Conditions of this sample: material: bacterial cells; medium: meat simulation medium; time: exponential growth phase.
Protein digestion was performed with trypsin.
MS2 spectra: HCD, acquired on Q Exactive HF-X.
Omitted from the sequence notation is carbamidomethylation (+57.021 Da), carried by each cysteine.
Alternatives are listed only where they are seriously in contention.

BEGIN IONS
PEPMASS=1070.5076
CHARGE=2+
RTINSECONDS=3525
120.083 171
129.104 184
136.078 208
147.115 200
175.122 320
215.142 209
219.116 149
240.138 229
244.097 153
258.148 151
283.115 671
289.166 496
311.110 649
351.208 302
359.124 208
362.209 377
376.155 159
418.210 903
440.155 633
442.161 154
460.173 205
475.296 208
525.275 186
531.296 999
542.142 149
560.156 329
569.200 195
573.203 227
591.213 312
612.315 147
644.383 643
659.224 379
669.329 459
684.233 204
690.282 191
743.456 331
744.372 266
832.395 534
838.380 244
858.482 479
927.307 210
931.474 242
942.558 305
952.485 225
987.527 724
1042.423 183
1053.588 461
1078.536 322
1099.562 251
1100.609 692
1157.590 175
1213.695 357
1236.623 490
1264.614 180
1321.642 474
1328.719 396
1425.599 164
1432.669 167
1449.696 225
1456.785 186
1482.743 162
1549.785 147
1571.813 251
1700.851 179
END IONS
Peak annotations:
ion	m/z
y4	531.296
y3	418.210
y8	987.527
y9	1100.609
a2	283.115
b2	311.110
y5	644.383
b3	440.155
y2	289.166
y7	858.482
y11	1328.719
y10	1213.695
y6	743.456
y1	175.122
y13	1571.813
internal DQD	359.124
Y immonium	136.078
b5	684.233
b4	569.200
y12	1456.785
y14	1700.851
b3-CH4SO	376.155
internal DQ	244.097
Likeliest peptide: M(ox)YEEDQDLLEDVIIENR, probability 99%
Elemental formula: C90H142N22O36S | Theoretical neutral mass: 2138.9678 Da | Mass error: +15.4 ppm | Explained intensity: 49% | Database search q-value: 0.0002 | Protein's organism: Brochothrix thermosphacta | Stretches of unproven order: M1-Y2